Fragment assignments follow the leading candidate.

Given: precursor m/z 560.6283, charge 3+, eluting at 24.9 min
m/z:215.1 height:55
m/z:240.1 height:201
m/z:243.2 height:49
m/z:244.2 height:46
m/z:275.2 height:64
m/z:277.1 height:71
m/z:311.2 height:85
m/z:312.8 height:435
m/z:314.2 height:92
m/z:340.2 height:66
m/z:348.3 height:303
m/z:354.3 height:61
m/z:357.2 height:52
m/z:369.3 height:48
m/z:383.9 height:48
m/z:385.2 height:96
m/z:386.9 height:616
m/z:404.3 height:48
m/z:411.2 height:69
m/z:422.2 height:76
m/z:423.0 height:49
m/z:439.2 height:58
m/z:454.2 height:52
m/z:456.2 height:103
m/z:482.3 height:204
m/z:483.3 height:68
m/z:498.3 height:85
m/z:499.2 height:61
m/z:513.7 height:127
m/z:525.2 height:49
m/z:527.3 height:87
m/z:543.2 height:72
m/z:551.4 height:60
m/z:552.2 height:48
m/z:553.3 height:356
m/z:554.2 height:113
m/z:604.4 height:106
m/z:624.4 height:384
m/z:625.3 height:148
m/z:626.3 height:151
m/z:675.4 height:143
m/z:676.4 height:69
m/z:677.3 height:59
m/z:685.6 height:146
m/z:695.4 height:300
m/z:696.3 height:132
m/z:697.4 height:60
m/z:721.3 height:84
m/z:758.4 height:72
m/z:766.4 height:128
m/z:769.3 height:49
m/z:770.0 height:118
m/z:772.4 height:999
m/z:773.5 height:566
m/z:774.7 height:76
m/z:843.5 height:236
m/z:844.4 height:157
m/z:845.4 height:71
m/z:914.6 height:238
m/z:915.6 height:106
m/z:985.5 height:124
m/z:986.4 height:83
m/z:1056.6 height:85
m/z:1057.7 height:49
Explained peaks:
y2	275.2
b4	311.2
b9(2+)	312.8
b10(2+)	348.3
a5	354.3
b11(2+)	383.9
y7(2+)	386.9
y3	404.3
a7	482.3
y18(3+)	513.7
y5	604.4
b9	624.4
b9 isotope	625.3
y6	675.4
y16(2+)	685.6
b10	695.4
b10 isotope	696.3
b19-18(2+)	758.4
b11	766.4
y7	772.4
y7 isotope	773.5
y8	843.5
y8 isotope	844.4
y9	914.6
y9 isotope	915.6
y10	985.5
y10 isotope	986.4
y11	1056.6
y11 isotope	1057.7
Best hit: AAAPAAGGGAAAAPAAEEKK (confidence 99%)
Intensity explained: 68%; Cleavages seen: 11 of 19; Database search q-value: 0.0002

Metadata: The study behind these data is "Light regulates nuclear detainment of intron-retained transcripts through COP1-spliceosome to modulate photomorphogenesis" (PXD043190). The sample under study is from Arabidopsis thaliana. Recorded for this sample: genotype: DCS6 overexpression (YFP tag); treatment: immunoprecipitation bait DCS6 (YFP tag). Enzymatic digestion was performed using trypsin. Fragmentation by HCD; spectra measured on Orbitrap Fusion. MS2 resolution: low (0.5 m/z tolerance).